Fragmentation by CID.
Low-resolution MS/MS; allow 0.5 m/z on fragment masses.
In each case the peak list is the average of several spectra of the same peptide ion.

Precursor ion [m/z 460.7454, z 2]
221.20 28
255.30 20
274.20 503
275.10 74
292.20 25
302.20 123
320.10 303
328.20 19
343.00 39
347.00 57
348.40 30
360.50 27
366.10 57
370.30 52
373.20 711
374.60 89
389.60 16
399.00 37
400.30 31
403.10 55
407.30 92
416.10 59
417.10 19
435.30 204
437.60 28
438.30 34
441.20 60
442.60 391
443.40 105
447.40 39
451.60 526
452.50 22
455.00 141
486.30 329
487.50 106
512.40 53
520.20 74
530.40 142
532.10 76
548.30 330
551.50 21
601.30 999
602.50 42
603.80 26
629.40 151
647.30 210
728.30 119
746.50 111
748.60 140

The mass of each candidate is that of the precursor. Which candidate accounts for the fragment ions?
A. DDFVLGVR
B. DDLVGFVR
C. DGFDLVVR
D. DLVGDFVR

C fits best.

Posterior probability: 99%
Fragment ions: y2 at 274.20, b3-H2O at 302.20, b3 at 320.10, y3 at 373.20, y6²⁺ at 374.60, b4 at 435.30, p-H2O²⁺ at 451.60, y4 at 486.30, a5 at 520.20, b5-H2O at 530.40, b5 at 548.30, y5 at 601.30, b6-H2O at 629.40, b6 at 647.30, b7-H2O at 728.30, b7 at 746.50, y6 at 748.60